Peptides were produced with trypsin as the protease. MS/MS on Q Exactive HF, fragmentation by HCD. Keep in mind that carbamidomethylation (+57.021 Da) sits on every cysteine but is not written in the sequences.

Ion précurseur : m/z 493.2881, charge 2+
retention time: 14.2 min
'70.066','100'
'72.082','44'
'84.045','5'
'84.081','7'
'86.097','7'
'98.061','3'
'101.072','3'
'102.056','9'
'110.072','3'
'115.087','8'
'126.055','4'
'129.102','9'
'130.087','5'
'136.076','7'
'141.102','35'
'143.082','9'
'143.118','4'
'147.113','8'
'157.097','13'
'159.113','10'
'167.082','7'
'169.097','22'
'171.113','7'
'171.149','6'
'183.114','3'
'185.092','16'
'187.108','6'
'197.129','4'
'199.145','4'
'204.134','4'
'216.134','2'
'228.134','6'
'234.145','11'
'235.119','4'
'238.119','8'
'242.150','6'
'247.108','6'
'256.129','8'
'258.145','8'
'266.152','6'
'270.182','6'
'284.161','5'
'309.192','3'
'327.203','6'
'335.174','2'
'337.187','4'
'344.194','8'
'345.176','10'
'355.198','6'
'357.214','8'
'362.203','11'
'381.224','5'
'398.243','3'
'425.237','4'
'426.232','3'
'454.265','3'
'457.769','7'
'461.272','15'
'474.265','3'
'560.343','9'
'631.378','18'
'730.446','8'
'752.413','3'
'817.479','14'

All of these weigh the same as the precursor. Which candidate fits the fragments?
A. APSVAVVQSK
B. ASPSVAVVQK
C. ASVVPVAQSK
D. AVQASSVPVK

APSVAVVQSK, choice A. Matched b and y ions stand at 13 for A, 4 for B, 7 for C and 3 for D.

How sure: 99%
Interpreted peaks: 147.113 -> y1; 234.145 -> y2; 362.203 -> y3; 461.272 -> y4; 560.343 -> y5; 631.378 -> y6; 730.446 -> y7; 817.479 -> y8; 457.769 -> y9++; 169.097 -> b2; 256.129 -> b3; 355.198 -> b4; 426.232 -> b5; 129.102 -> y1-H2O; 130.087 -> y1-NH3; 216.134 -> y2-H2O; 344.194 -> y3-H2O; 345.176 -> y3-NH3; 357.214 -> y7-NH3++; 238.119 -> b3-H2O; 337.187 -> b4-H2O; 141.102 -> a2; 228.134 -> a3; 327.203 -> a4; 398.243 -> a5; 143.118 -> int. VA-CO; 157.097 -> int. PS-CO; 159.113 -> int. SV-CO; 167.082 -> int. PS-H2O; 171.113 -> int. VA; 171.149 -> int. VV-CO; 185.092 -> int. PS; 187.108 -> int. SV; 199.145 -> int. VV; 258.145 -> int. SVA; 266.152 -> int. PSV-H2O; 270.182 -> int. VAV; 284.161 -> int. PSV; 454.265 -> int. PSVAV; 70.066 -> imm P; 72.082 -> imm V; 84.045 -> imm Q-NH3; 84.081 -> imm K-NH3; 101.072 -> imm Q